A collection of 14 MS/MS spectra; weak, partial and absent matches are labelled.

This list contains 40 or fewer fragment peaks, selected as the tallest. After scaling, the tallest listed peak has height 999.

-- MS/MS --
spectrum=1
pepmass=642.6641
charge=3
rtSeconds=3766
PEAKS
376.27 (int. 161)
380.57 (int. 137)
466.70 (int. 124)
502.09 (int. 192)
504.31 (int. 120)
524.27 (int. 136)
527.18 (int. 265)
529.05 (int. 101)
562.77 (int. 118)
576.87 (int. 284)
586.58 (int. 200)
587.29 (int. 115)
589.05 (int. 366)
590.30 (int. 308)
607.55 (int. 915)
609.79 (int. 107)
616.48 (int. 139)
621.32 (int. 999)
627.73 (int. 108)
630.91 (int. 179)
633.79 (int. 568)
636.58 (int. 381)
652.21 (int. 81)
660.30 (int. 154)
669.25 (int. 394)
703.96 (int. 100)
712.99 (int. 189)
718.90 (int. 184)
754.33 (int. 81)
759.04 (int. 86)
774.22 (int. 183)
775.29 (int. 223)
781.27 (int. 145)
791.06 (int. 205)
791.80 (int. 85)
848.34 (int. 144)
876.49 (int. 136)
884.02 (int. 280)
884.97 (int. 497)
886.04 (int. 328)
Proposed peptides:
  (tmt)-THDILEDVNASPETR (confidence 90%)
Modifications: a TMT 6/10/11-plex tag on the N-terminus; Calculated monoisotopic mass: 1924.9693 Da
Annotated peaks: {"y4": 502.09, "b7²⁺": 527.18, "b8²⁺": 576.87, "y5": 589.05, "b9²⁺": 633.79, "prec-H2O³⁺": 636.58, "y6 or b10-H2O²⁺": 660.30, "b10²⁺": 669.25, "b11²⁺": 712.99, "y7": 774.22, "b14²⁺": 876.49}

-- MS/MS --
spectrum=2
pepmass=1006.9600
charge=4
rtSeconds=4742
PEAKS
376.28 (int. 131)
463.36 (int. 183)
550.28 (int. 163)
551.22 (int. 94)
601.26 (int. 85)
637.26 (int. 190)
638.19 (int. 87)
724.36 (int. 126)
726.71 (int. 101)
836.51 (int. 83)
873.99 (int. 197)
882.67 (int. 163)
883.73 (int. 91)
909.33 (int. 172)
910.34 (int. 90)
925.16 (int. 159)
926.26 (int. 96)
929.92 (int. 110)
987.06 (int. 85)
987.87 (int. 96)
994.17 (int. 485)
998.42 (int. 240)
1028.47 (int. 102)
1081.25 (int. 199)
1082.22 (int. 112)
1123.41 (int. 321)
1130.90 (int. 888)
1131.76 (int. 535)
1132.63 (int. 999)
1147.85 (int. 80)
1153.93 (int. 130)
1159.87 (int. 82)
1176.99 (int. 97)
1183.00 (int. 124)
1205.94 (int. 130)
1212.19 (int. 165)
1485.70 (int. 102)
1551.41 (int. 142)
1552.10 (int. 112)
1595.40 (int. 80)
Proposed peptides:
  (tmt)-EHQEGVPNSDEGYWDSTTPGPEEESISNSSSSK(tmt) (confidence 90%)
Modifications: a TMT 6/10/11-plex tag on the N-terminus and a TMT 6/10/11-plex tag on K33; Calculated monoisotopic mass: 4023.8136 Da
Annotated peaks: {"y1": 376.28, "y2 or y7²⁺": 463.36, "y3": 550.28, "y4": 637.26, "y4+i": 638.19, "y5": 724.36, "b11²⁺": 726.71, "b13²⁺": 836.51, "y15²⁺": 882.67, "b6": 909.33, "b6+i": 910.34, "b15²⁺": 987.06, "b17²⁺": 1081.25}

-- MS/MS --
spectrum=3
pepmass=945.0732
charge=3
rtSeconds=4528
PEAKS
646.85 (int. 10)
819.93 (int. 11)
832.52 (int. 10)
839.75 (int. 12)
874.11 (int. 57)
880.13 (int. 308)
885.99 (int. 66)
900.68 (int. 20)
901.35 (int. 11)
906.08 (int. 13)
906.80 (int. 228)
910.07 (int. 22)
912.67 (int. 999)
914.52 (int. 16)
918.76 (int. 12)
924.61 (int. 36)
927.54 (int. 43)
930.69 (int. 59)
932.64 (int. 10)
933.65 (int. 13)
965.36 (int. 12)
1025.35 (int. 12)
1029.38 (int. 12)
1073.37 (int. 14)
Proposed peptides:
  (tmt)-S(ph)ASTES(ph)GFHNHTDTAEGDVLAAAR (confidence 10%)
  (tmt)-SAS(ph)TES(ph)GFHNHTDTAEGDVLAAAR (confidence 10%)
  (tmt)-S(ph)AS(ph)TESGFHNHTDTAEGDVLAAAR (confidence 10%)
  (tmt)-S(ph)ASTESGFHNHT(ph)DTAEGDVLAAAR (confidence 10%)
The doubt is over which residue is modified.
Annotated peaks for the first candidate: {"prec-H3PO4³⁺": 912.67}

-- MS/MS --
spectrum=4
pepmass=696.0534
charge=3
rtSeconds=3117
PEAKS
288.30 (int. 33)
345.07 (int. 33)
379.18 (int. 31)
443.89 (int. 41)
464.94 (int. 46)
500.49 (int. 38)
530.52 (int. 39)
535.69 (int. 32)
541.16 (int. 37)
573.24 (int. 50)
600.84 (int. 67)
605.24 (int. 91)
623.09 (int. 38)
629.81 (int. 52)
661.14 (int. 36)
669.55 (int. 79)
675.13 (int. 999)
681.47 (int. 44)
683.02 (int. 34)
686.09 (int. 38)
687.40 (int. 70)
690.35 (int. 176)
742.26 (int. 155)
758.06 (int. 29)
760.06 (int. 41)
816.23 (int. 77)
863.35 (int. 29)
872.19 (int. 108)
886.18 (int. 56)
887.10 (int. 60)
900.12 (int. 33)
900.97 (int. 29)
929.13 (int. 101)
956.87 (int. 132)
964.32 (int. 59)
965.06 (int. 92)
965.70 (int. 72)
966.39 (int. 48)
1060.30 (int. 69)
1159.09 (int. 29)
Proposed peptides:
  (tmt)-LSGAQAELALQEESVRR (confidence 90%)
Modifications: a TMT 6/10/11-plex tag on the N-terminus; Calculated monoisotopic mass: 2085.1381 Da
Annotated peaks: {"y10²⁺": 600.84, "prec-H2O³⁺": 690.35, "y16²⁺": 872.19, "b16²⁺": 956.87}

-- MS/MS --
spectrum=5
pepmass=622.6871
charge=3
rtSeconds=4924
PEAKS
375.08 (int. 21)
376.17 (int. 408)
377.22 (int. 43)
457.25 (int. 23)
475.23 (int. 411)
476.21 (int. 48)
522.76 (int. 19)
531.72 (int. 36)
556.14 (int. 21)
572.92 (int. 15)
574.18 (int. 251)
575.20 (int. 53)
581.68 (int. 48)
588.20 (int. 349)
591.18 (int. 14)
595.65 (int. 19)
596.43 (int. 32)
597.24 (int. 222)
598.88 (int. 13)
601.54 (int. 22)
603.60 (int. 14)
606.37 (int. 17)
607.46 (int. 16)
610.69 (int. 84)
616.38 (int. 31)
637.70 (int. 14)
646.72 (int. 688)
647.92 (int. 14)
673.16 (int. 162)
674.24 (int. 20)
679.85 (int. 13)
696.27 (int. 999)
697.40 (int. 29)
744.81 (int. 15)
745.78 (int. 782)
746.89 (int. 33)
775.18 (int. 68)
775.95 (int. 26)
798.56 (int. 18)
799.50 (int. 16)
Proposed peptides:
  (tmt)-TEDSETSTLVVVK(tmt) (confidence 90%)
Modifications: a TMT 6/10/11-plex tag on the N-terminus and a TMT 6/10/11-plex tag on K13; Calculated monoisotopic mass: 1865.0399 Da
Annotated peaks: {"y1": 376.17, "y1+i": 377.22, "y2-H2O": 457.25, "y2": 475.23, "y2+i": 476.21, "b8-H2O²⁺": 531.72, "y3": 574.18, "b9-H2O²⁺": 588.20, "b9²⁺": 597.24, "b10²⁺ or y10²⁺": 646.72, "b11²⁺": 696.27, "b12²⁺": 745.78}

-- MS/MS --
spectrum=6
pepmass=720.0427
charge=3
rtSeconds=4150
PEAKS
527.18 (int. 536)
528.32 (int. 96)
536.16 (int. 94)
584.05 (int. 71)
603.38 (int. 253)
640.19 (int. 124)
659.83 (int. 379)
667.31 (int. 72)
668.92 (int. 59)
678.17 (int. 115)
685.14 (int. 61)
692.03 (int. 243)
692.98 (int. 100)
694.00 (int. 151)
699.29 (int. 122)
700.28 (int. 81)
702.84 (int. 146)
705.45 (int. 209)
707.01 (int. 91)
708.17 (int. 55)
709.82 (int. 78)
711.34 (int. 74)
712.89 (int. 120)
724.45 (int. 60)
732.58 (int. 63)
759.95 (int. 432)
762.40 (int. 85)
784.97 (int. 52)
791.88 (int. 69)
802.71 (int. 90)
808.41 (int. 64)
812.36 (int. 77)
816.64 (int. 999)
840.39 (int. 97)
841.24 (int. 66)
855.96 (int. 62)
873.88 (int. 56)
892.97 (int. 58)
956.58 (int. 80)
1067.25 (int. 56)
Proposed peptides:
  (tmt)-EHAFDYVNIEALPSPAR (confidence 99%)
Modifications: a TMT 6/10/11-plex tag on the N-terminus; Calculated monoisotopic mass: 2157.1058 Da
Annotated peaks: {"y5": 527.18, "y5+i": 528.32, "y11²⁺": 584.05, "b8²⁺": 603.38, "y6": 640.19, "b9²⁺": 659.83, "y7": 711.34, "b10²⁺": 724.45, "b11²⁺": 759.95, "b12²⁺": 816.64, "y8": 840.39, "y8+i": 841.24}

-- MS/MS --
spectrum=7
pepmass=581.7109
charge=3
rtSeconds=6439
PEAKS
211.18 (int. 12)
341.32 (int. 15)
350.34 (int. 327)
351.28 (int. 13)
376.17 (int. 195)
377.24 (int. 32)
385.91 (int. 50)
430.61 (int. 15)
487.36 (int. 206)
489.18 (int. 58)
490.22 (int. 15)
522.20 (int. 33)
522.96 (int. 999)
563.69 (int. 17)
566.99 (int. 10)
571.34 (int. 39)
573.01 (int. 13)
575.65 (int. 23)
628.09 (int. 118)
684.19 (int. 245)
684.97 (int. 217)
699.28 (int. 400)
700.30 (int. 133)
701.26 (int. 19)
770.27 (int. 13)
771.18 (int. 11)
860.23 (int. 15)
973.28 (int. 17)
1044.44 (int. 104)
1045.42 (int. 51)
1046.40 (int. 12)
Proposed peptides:
  (tmt)-VFDVAVLAPLLK(tmt) (confidence 90%)
Modifications: a TMT 6/10/11-plex tag on the N-terminus and a TMT 6/10/11-plex tag on K12; Calculated monoisotopic mass: 1742.1112 Da
Annotated peaks: {"y4²⁺": 350.34, "y1": 376.17, "y1+i": 377.24, "y5²⁺": 385.91, "b7²⁺": 487.36, "y2": 489.18, "y2+i": 490.22, "b8²⁺": 522.96, "b9²⁺": 571.34, "prec-H2O³⁺": 575.65, "b10²⁺": 628.09, "b11²⁺": 684.19, "y4": 699.28, "y4+i": 700.30, "b8": 1044.44, "b8+i": 1045.42}

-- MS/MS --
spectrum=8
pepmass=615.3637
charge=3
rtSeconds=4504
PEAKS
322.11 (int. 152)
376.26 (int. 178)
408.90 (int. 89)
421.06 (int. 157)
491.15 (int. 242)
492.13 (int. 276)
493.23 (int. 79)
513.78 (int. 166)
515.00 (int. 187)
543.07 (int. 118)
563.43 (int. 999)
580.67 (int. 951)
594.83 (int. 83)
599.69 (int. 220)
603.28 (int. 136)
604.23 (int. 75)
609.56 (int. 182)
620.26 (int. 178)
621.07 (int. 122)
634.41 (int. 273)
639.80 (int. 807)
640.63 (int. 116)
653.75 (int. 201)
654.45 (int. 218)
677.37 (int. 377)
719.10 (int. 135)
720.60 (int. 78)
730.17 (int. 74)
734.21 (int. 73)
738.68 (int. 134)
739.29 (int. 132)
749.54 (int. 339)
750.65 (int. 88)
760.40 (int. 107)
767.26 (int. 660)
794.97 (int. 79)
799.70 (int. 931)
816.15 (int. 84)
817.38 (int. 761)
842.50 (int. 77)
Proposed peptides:
  (tmt)-SAVDLTPIVVEDK(tmt) (confidence 90%)
Modifications: a TMT 6/10/11-plex tag on the N-terminus and a TMT 6/10/11-plex tag on K13; Calculated monoisotopic mass: 1843.0708 Da
Annotated peaks: {"y1": 376.26, "b6²⁺": 408.90, "y2": 491.15, "b8²⁺": 513.78, "y7²⁺": 515.00, "b9²⁺": 563.43, "y3-NH3": 603.28, "prec-H2O³⁺": 609.56, "y3": 620.26, "b11²⁺": 677.37}

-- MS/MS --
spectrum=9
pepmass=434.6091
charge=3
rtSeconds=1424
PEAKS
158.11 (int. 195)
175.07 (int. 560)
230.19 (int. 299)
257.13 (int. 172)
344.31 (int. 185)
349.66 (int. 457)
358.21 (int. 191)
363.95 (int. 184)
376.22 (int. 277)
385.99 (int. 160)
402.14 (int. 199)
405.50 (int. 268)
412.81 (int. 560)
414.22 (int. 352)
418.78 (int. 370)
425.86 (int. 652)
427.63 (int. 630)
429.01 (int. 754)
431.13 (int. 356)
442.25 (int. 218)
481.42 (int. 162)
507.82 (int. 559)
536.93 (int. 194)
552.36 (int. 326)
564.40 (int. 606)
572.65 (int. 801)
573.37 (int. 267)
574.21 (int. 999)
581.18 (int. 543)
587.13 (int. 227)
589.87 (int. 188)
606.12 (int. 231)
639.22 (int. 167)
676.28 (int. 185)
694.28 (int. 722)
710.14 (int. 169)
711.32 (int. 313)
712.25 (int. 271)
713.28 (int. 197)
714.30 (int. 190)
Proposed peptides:
  (tmt)-K(tmt)QPAMLR (confidence 95%)
Modifications: a TMT 6/10/11-plex tag on the N-terminus and a TMT 6/10/11-plex tag on K1; Calculated monoisotopic mass: 1300.8055 Da
Annotated peaks: {"y1": 175.07, "y6²⁺ or b2²⁺": 358.21, "b4²⁺": 442.25, "b5²⁺": 507.82, "b6²⁺": 564.40, "y5 or b1": 587.13}

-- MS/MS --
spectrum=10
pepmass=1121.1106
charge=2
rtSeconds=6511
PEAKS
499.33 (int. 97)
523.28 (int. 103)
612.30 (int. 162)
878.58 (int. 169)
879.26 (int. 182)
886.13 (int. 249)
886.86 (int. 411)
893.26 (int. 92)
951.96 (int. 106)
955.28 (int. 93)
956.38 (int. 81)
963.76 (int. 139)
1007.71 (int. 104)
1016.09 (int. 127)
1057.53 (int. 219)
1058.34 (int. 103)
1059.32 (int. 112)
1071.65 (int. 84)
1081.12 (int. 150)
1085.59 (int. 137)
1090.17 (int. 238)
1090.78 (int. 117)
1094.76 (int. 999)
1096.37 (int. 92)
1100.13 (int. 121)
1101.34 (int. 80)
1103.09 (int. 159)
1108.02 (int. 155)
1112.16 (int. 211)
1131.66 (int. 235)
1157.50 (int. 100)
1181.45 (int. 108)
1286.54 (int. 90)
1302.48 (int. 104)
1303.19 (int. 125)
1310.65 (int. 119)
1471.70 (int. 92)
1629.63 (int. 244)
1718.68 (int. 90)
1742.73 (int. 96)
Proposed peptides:
  (tmt)-GIVIGTGENSEFGEVFK(tmt) (confidence 90%)
Modifications: a TMT 6/10/11-plex tag on the N-terminus and a TMT 6/10/11-plex tag on K17; Calculated monoisotopic mass: 2240.2094 Da
Annotated peaks: {"b3": 499.33, "y2": 523.28, "b4": 612.30, "prec-H2O²⁺": 1112.16, "b10": 1157.50, "b11": 1286.54, "y11": 1471.70, "y13": 1629.63, "b15": 1718.68, "y14": 1742.73}

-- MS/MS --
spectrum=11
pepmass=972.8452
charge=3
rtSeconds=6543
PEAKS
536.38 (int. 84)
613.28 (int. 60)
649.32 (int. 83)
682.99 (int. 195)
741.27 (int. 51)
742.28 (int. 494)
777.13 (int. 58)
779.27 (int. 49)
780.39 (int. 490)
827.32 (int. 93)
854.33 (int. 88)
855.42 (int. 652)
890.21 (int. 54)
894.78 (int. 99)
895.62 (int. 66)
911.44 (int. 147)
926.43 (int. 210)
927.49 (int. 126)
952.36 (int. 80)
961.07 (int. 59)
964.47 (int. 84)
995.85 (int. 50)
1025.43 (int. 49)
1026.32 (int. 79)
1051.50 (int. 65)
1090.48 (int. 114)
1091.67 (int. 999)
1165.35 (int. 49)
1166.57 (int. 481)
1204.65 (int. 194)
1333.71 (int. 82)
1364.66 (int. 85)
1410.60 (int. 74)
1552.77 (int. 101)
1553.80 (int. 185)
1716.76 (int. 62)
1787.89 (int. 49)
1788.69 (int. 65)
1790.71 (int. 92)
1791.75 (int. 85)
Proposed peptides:
  (tmt)-YQEYIPVQSGASPELNPFYQK(tmt) (confidence 60%)
Annotated peaks: {"y3-H2O": 649.32, "y9²⁺": 682.99, "b12²⁺": 777.13, "b14²⁺": 890.21, "y5": 911.44, "b5": 926.43, "b5+i": 927.49, "y16²⁺": 995.85, "y6": 1025.43, "y9": 1364.66, "b12": 1552.77}

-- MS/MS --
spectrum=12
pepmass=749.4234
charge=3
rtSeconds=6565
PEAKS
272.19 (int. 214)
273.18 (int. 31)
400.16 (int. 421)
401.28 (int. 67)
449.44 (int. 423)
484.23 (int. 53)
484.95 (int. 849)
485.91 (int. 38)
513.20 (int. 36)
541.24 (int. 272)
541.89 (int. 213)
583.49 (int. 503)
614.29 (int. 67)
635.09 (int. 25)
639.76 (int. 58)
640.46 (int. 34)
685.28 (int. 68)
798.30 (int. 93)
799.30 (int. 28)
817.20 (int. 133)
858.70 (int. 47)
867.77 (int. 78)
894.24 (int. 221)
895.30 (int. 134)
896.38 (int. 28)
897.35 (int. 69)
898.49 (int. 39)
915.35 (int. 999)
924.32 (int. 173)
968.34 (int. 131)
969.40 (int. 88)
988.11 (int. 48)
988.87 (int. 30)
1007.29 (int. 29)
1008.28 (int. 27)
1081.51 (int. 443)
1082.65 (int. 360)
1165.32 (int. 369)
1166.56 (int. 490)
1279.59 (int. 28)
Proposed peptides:
  (tmt)-AALAELVALPC(cam)FFTLQPR (confidence 99%)
Modifications: a TMT 6/10/11-plex tag on the N-terminus and carbamidomethylation on C11; Calculated monoisotopic mass: 2245.2496 Da
Annotated peaks: {"y2": 272.19, "y3": 400.16, "y3+i": 401.28, "b7²⁺": 449.44, "b3 or b8²⁺": 484.95, "y4": 513.20, "b9²⁺": 541.24, "y9²⁺": 583.49, "y5": 614.29, "y10²⁺": 639.76, "b5": 685.28, "b6": 798.30, "b6+i": 799.30, "b13²⁺": 817.20, "b7": 897.35, "b7+i": 898.49, "b15²⁺": 924.32, "b8": 968.34, "b8+i": 969.40, "b16²⁺": 988.11, "b9": 1081.51, "b9+i": 1082.65, "y9": 1165.32}

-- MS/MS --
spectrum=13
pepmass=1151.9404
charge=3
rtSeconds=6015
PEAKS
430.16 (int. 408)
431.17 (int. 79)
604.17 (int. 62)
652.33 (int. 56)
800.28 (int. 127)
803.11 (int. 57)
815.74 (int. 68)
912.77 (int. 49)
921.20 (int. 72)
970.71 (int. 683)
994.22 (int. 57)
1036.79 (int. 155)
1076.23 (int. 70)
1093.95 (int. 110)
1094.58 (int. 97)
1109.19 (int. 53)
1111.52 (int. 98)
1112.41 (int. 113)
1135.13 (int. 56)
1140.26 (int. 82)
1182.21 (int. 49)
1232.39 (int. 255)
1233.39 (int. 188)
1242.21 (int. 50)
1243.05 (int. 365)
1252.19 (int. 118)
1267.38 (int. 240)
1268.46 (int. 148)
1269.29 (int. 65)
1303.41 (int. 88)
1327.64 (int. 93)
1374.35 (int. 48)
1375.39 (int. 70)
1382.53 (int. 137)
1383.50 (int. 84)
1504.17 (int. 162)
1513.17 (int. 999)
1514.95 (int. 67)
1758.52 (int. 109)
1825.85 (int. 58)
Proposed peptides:
  (tmt)-VSTSPVGLPSIDPSGNSPSAAAPLTSFSGIPGTR (confidence 90%)
Modifications: a TMT 6/10/11-plex tag on the N-terminus; Calculated monoisotopic mass: 3452.7990 Da
Annotated peaks: {"y4": 430.16, "y4+i": 431.17, "b4": 604.17, "y13²⁺": 652.33, "b6": 800.28, "y17²⁺": 815.74, "b17²⁺": 912.77, "y9": 921.20, "y22²⁺": 1036.79, "b21²⁺": 1076.23, "y23²⁺": 1093.95, "b22²⁺": 1111.52, "y11": 1135.13, "y12": 1232.39, "y12+i": 1233.39, "y26²⁺": 1243.05, "b11 or b25²⁺": 1267.38, "y13": 1303.41, "y28²⁺": 1327.64, "y14": 1374.35, "b12": 1382.53, "b12+i": 1383.50, "b30-H2O²⁺ or b30-NH3²⁺": 1504.17, "b30²⁺": 1513.17}

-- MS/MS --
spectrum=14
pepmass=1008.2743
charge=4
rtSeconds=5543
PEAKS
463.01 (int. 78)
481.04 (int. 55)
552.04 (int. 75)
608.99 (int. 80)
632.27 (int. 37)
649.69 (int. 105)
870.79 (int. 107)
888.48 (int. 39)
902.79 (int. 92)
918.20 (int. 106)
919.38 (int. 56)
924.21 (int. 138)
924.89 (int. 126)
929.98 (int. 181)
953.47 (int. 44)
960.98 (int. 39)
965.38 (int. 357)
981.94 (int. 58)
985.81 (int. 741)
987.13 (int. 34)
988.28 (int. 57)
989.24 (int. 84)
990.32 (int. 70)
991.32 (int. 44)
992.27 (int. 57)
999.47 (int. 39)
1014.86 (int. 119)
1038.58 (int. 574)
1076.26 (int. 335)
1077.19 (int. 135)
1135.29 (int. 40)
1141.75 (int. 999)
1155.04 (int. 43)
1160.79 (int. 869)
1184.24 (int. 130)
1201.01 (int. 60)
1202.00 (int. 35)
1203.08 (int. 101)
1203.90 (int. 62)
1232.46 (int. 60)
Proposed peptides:
  (ac)-MYSGAGPVLASPAPTTSPIPGYAFK(tmt)PPPRPDFGTTGR (confidence 90%)
Modifications: acetylation on the N-terminus and a TMT 6/10/11-plex tag on K25; Calculated monoisotopic mass: 4029.0661 Da
Annotated peaks: {"b4-H2O": 463.01, "b4": 481.04, "b5": 552.04, "b6": 608.99, "y12²⁺": 649.69, "b9": 918.20, "b9+i": 919.38, "y26³⁺": 985.81, "y9-H2O": 988.28, "b10": 989.24, "b11": 1076.26, "b11+i": 1077.19, "y31³⁺": 1141.75, "y34³⁺": 1203.08}

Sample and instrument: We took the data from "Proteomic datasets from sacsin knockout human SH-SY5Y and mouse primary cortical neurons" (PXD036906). The sample was obtained from Mus musculus. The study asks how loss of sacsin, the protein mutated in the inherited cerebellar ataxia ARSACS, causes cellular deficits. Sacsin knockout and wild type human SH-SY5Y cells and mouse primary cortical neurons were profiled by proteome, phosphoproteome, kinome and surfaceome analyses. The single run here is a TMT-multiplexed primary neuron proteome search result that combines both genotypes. Protease: trypsin. Spectra were acquired by CID fragmentation. MS2 resolution: low (0.5 m/z tolerance).